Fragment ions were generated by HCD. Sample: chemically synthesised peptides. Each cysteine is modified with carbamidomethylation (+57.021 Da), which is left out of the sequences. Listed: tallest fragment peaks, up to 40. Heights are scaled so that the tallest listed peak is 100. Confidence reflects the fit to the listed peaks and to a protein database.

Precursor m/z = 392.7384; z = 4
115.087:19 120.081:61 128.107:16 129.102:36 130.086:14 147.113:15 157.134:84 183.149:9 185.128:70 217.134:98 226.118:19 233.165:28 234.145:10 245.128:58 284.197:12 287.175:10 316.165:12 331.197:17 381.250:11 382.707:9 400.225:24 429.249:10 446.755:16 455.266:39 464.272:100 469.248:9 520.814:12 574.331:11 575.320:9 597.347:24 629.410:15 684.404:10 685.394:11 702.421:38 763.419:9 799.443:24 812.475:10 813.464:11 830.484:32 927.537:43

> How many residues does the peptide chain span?
Its length is 14 residues.

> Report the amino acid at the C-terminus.
K, lysine.

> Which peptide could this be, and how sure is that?
ALVPFLPQSRKPSK (firm)

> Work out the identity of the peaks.
147.113: y1, 234.145: y2, 331.197: y3, 702.421: y6, 830.484: y7, 927.537: y8, 464.272: y8(2+), 520.814: y9(2+), 185.128: b2, 284.197: b3, 381.250: b4, 129.102: y1-H2O, 130.086: y1-NH3, 685.394: y6-NH3, 812.475: y7-H2O, 813.464: y7-NH3, 455.266: y8-H2O(2+), 157.134: a2, 217.134: internal PF-CO, 226.118: internal PQ, 245.128: internal PF, 597.347: internal PQSRK, 120.081: Imm-F

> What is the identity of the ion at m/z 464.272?
mz=464.272; ion=y8(2+); description=the last 8 residues (PQSRKPSK), charge 2+

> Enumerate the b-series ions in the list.
b2, b3 and b4.